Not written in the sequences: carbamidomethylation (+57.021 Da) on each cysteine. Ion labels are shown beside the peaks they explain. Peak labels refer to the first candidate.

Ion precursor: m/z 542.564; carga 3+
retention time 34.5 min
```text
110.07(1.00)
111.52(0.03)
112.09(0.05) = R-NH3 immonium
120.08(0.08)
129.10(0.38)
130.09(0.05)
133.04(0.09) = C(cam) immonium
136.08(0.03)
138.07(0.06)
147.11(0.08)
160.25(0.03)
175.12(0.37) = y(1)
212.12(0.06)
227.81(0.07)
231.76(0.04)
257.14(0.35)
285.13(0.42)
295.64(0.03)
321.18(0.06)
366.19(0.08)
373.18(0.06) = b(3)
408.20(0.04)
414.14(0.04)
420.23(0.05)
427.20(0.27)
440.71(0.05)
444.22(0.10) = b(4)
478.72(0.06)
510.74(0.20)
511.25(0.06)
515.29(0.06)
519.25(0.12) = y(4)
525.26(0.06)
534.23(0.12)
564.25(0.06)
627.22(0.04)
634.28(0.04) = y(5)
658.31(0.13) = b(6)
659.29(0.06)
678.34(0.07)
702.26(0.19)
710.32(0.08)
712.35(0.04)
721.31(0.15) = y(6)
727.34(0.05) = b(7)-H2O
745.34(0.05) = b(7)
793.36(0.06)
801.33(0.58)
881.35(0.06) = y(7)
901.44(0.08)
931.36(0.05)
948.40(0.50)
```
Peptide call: RSEAVDSCSDSQER, 99%
Modifications: only the fixed ones
Elemental formula: C60H100N22O29S
Intensity explained: 18%
Cleavages seen: 8 of 13
Protein: Telomere-associated protein RIF1 (Rif1, Q6PR54)
Organism: Mus musculus
Observed mass: 1624.670 Da
Probably co-isolated: HFVCDHDR [z=2] - 285.13 b(2), 427.20 y(3), 702.26 y(5), 801.33 y(6), 948.40 y(7)

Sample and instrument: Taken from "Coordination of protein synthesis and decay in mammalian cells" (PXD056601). The sample was taken from Mus musculus. The proteins underwent trypsin digestion. Tandem mass spectra were obtained on Orbitrap Exploris 480 by means of HCD fragmentation.